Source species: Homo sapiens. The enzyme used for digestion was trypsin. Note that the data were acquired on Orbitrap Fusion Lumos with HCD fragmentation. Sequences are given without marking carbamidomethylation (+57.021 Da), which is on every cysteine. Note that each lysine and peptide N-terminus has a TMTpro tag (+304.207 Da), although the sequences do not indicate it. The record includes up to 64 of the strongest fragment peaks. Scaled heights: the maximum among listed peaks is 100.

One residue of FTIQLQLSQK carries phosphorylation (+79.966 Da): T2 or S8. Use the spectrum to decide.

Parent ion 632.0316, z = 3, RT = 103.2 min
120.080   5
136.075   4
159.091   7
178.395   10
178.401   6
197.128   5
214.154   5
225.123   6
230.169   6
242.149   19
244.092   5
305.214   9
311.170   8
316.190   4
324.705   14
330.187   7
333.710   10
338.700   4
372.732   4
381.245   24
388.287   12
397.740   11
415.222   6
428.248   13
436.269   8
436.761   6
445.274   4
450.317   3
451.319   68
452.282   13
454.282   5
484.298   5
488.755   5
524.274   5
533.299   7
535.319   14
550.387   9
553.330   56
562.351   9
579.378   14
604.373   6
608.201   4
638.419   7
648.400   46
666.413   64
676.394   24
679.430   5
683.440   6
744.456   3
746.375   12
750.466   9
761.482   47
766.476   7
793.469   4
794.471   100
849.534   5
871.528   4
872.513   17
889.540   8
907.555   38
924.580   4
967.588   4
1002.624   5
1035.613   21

Localized to S8: FTIQLQLS(ph)QK. It is S8, and not T2, that fits b2 at 553.330, b4 at 794.471 and b6 at 1035.613.

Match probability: 90%
Peaks accounted for: 120.080 (F immonium), 214.154 (int(IQ-CO)), 242.149 (int(IQ)), 305.214 (intact tag), 324.705 (y3-H3PO4(2+)), 381.245 (y4-H3PO4(2+)), 445.274 (y5-H3PO4(2+)), 451.319 (y1), 452.282 (b1), 535.319 (b2-H2O), 553.330 (b2), 562.351 (y2-NH3), 579.378 (y2), 638.419 (a3), 648.400 (b3-H2O), 666.413 (b3), 746.375 (y3), 761.482 (y4-H3PO4), 766.476 (a4), 794.471 (b4), 889.540 (b5-H2O), 907.555 (b5), 1002.624 (y6-H3PO4), 1035.613 (b6)